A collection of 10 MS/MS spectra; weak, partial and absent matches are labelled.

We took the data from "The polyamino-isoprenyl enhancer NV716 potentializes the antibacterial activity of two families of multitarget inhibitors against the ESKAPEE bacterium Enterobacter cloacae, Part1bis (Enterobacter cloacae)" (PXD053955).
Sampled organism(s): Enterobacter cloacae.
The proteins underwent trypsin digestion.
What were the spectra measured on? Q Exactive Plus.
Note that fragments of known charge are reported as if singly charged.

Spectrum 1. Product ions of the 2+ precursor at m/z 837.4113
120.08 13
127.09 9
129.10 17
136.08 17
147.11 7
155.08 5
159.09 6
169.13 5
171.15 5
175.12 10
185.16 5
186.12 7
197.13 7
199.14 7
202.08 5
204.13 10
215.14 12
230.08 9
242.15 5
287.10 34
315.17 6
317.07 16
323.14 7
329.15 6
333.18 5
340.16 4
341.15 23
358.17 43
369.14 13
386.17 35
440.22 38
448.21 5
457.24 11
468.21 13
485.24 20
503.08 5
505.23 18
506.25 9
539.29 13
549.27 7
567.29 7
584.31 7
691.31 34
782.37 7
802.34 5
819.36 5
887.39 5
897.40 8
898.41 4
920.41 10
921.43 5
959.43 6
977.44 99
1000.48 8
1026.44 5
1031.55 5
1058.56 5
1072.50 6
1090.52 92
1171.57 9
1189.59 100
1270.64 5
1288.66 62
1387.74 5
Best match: GN(+0.98)NVVVLGTQWGDEGK (prob. 90%); or GNN(+0.98)VVVLGTQWGDEGK (prob. 5%)
Too few site-determining ions to place the modification firmly.
Peak labels for the leading candidate:
  147.11 y1
  204.13 y2
  333.18 y3
  448.21 y4
  505.23 y5
  691.31 y6
  819.36 y7
  920.41 y8
  977.44 y9
  1090.52 y10
  1189.59 y11
  1288.66 y12
  1387.74 y13
  287.10 b3
  386.17 b4
  485.24 b5
  584.31 b6
  129.10 y1-H2O
  186.12 y2-H2O
  315.17 y3-H2O
  802.34 y7-NH3
  959.43 y9-H2O
  1072.50 y10-H2O
  1171.57 y11-H2O
  1270.64 y12-H2O
  369.14 b4-NH3
  468.21 b5-NH3
  567.29 b6-NH3
  358.17 a4
  457.24 a5
  171.15 internal VV-CO
  199.14 internal VV
  202.08 internal N(+0.98)N-CO
  230.08 internal N(+0.98)N
  329.15 internal N(+0.98)NV
  159.09 imm(W)

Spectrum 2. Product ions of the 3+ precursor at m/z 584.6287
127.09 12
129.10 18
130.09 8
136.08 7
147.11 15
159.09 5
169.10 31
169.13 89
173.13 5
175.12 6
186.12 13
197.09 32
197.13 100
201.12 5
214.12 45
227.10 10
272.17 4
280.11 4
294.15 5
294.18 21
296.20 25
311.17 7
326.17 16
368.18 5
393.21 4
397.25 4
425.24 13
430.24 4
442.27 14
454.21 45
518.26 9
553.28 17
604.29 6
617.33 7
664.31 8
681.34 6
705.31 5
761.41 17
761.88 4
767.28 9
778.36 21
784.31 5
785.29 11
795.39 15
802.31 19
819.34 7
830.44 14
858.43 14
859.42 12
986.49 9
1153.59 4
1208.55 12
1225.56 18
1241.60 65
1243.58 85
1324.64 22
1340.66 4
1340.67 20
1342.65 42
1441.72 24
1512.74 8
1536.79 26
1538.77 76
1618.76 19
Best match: VNPVVPEVVNQVC(+57.02)FK with an aluminium ion in place of three protons (+23.958 Da); the site is not settled (prob. 90%)
Peak labels:
  147.11 y1
  294.18 y2
  454.21 y3
  553.28 y4
  681.34 y5
  795.39 y6
  1243.58 y10
  1342.65 y11
  1441.72 y12
  1538.77 y13
  214.12 b2
  311.17 b3
  858.43 b8
  129.10 y1-H2O
  130.09 y1-NH3
  664.31 y5-NH3
  778.36 y6-NH3
  1225.56 y10-H2O
  1324.64 y11-H2O
  197.09 b2-NH3
  294.15 b3-NH3
  393.21 b4-NH3
  186.12 a2
  830.44 a8
  169.13 internal PV-CO
  197.13 internal PV
  296.20 internal PVV

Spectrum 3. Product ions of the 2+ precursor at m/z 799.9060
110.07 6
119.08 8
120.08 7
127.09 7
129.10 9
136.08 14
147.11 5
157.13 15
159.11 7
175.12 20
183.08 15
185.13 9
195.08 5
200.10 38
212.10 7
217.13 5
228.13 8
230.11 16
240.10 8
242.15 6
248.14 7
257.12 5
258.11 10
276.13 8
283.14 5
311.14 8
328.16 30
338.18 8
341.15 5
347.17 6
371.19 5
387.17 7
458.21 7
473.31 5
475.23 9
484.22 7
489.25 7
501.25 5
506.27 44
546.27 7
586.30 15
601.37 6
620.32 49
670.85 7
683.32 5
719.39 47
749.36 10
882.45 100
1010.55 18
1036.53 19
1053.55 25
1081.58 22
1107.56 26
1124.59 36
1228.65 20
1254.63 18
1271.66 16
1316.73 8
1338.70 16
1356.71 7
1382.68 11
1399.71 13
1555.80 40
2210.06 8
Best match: unknown

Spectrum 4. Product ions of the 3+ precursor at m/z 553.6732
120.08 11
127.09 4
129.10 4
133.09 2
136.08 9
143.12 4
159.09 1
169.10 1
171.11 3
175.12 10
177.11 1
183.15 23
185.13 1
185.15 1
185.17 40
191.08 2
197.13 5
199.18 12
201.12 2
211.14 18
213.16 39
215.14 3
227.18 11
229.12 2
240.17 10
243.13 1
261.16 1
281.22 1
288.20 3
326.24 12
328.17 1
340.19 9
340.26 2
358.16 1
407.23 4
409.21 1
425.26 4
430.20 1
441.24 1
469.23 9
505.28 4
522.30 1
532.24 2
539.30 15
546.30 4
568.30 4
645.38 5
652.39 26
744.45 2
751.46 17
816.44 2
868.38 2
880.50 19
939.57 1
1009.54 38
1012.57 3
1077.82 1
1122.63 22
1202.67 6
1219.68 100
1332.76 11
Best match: VLLLPLEEVINHIR as its M+1 isotope (prob. 99%)
Peak labels:
  175.12 y1
  288.20 y2
  425.26 y3
  539.30 y4
  652.39 y5
  751.46 y6
  880.50 y7
  1009.54 y8
  505.28 y8++
  1122.63 y9
  1219.68 y10
  1332.76 y11
  213.16 b2
  326.24 b3
  1202.67 y10-NH3
  185.17 a2
  183.15 internal LP-CO
  199.18 internal LL-CO
  201.12 internal EV-CO
  211.14 internal LP
  215.14 internal LE-CO
  227.18 internal LL
  229.12 internal EV
  243.13 internal LE
  340.19 internal PLE
  340.26 internal LLL
  358.16 internal EEV
  469.23 internal PLEE
  568.30 internal PLEEV

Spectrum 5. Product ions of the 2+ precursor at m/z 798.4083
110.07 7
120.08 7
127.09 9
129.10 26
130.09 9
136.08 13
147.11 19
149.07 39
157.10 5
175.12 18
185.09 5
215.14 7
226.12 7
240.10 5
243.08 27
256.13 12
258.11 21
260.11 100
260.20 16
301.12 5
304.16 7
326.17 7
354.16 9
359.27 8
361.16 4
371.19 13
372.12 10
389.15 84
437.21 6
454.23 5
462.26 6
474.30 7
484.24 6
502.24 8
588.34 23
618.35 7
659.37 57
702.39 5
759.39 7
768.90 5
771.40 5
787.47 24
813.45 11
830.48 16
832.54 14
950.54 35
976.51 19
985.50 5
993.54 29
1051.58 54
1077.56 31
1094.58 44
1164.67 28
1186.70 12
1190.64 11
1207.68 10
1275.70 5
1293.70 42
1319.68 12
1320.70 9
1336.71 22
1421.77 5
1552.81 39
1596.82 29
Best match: MQELTYK(+43.01)ANDVLK (prob. 90%)
Peak labels:
  147.11 y1
  260.20 y2
  359.27 y3
  474.30 y4
  588.34 y5
  659.37 y6
  830.48 y7
  993.54 y8
  1094.58 y9
  1207.68 y10
  1336.71 y11
  260.11 b2
  389.15 b3
  502.24 b4
  129.10 y1-H2O
  130.09 y1-NH3
  813.45 y7-NH3
  976.51 y8-NH3
  1077.56 y9-NH3
  1190.64 y10-NH3
  1319.68 y11-NH3
  243.08 b2-NH3
  372.12 b3-NH3
  361.16 a3
  215.14 internal LT
  240.10 internal QE-H2O
  258.11 internal QE
  301.12 internal AND
  371.19 internal QEL
  136.08 imm(Y)

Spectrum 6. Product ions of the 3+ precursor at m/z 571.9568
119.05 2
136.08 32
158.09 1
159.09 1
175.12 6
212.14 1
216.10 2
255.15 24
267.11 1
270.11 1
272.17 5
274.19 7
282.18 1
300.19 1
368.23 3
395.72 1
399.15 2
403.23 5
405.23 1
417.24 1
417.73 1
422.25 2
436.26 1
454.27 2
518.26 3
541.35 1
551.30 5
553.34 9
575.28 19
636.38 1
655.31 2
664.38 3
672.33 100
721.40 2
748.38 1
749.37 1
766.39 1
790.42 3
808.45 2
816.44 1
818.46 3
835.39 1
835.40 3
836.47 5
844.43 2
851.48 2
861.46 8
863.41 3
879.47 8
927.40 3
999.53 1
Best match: IK(+43.01)HEIGSAYPGDEVR (prob. 80%); or (+43.01)-IKHEIGSAYPGDEVR (prob. 10%)
Too few site-determining ions to place the modification firmly.
Peak labels for the leading candidate:
  175.12 y1
  274.19 y2
  403.23 y3
  518.26 y4
  575.28 y5
  672.33 y6
  835.40 y7
  422.25 b3
  551.30 b4
  664.38 b5
  721.40 b6
  879.47 b8
  158.09 y1-NH3
  655.31 y6-NH3
  405.23 b3-NH3
  790.42 b7-H2O
  861.46 b8-H2O
  636.38 a5
  851.48 a8
  216.10 internal GSA
  267.11 internal HE
  270.11 internal PGD
  399.15 internal PGDE
  136.08 imm(Y)

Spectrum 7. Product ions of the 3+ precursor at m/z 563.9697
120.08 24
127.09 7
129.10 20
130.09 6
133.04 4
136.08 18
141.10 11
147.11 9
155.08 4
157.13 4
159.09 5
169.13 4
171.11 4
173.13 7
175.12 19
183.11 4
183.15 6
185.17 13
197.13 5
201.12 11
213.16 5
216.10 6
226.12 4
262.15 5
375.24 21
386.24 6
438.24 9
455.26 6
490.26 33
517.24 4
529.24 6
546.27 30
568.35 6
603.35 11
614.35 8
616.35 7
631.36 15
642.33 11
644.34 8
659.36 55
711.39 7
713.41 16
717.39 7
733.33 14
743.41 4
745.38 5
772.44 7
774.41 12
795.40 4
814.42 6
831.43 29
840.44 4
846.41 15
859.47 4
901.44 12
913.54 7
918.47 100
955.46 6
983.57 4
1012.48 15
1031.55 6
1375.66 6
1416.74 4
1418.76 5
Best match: (+57.02)-KTVC(+57.02)IISGGNIDLSR (prob. 45%); or K(+57.02)TVC(+57.02)IISGGNIDLSR (prob. 10%)
Too few site-determining ions to place the modification firmly.
Peak labels for the leading candidate:
  175.12 y1
  262.15 y2
  375.24 y3
  490.26 y4
  603.35 y5
  717.39 y6
  774.41 y7
  831.43 y8
  918.47 y9
  1031.55 y10
  386.24 b3
  546.27 b4
  659.36 b5
  772.44 b6
  859.47 b7
  901.44 y9-NH3
  529.24 b4-NH3
  642.33 b5-NH3
  631.36 a5
  173.13 internal TV-CO
  183.11 internal TV-H2O
  201.12 internal TV
  133.04 imm(C(cam))

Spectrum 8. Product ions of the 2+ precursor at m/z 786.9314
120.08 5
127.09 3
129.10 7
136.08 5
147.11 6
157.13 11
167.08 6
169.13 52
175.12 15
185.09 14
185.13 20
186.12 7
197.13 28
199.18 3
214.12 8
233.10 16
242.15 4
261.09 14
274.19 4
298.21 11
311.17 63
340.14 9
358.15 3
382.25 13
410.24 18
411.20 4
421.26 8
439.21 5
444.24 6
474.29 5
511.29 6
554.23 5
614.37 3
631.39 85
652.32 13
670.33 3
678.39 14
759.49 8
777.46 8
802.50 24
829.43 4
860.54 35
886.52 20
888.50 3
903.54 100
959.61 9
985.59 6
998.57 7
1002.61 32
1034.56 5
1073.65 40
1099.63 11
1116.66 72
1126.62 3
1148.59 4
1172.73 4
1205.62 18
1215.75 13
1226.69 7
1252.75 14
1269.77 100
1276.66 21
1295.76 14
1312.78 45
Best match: EMPVNVTK(+43.01)PIFVR (prob. 90%)
Peak labels:
  175.12 y1
  274.19 y2
  421.26 y3
  631.39 y5
  802.50 y6
  903.54 y7
  1002.61 y8
  1116.66 y9
  1312.78 y11
  261.09 b2
  358.15 b3
  670.33 b6
  614.37 y5-NH3
  886.52 y7-NH3
  985.59 y8-NH3
  1099.63 y9-NH3
  1295.76 y11-NH3
  340.14 b3-H2O
  439.21 b4-H2O
  554.23 b5-NH3
  652.32 b6-H2O
  233.10 a2
  169.13 internal PV-CO
  186.12 internal VN-CO
  197.13 internal PV
  214.12 internal VN
  311.17 internal PVN
  382.25 internal K(+43.01)PI
  410.24 internal PVNV
  511.29 internal PVNVT
  120.08 imm(F)

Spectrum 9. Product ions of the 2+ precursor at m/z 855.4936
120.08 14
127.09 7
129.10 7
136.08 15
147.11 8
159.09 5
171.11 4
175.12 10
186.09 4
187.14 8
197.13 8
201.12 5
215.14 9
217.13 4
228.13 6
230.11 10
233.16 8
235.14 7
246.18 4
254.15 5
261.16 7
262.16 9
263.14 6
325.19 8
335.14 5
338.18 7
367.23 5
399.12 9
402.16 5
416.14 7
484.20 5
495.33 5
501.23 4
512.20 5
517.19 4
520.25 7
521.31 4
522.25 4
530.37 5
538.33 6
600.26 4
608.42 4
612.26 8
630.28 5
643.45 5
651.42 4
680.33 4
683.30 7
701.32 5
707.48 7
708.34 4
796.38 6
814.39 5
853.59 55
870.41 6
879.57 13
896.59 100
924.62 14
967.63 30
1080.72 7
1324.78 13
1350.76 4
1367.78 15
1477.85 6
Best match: ITQGDDLAPGVLK(+43.01)IVK (prob. 90%)
Peak labels:
  147.11 y1
  246.18 y2
  530.37 y4
  643.45 y5
  896.59 y8
  967.63 y9
  1080.72 y10
  1367.78 y13
  215.14 b2
  630.28 b6
  814.39 b8
  129.10 y1-H2O
  879.57 y8-NH3
  1350.76 y13-NH3
  1477.85 y14-H2O
  197.13 b2-H2O
  325.19 b3-H2O
  612.26 b6-H2O
  796.38 b8-H2O
  187.14 a2
  186.09 internal QG
  230.11 internal TQ
  254.15 internal PGV
  367.23 internal PGVL
  402.16 internal TQGD
  416.14 internal QGDD
  538.33 internal PGVLK(+43.01)
  651.42 internal PGVLK(+43.01)I

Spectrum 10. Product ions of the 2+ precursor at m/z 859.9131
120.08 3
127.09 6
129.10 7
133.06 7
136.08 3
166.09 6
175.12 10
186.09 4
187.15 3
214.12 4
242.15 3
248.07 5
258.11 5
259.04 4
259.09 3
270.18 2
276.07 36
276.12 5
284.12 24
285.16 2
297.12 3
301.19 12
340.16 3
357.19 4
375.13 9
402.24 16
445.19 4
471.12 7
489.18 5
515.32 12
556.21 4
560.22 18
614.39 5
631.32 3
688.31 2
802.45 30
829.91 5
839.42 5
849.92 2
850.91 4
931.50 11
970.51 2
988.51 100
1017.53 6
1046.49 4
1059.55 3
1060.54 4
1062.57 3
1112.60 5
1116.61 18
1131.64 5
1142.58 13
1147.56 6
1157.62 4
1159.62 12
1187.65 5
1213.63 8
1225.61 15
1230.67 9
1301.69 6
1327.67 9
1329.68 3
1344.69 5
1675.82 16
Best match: DC(+57.02)VNAK(+43.01)GEGMVLTGPK (prob. 90%)
Peak labels:
  301.19 y3
  402.24 y4
  515.32 y5
  614.39 y6
  802.45 y8
  931.50 y9
  988.51 y10
  1159.62 y11
  1230.67 y12
  1344.69 y13
  276.07 b2
  375.13 b3
  489.18 b4
  560.22 b5
  129.10 y1-H2O
  970.51 y10-H2O
  1142.58 y11-NH3
  1213.63 y12-NH3
  1327.67 y13-NH3
  248.07 a2
  850.91 p-H2O++
  186.09 internal NA
  214.12 internal VN
  285.16 internal VNA
  357.19 internal NAK(+43.01)
  445.19 internal C(+57.02)VNA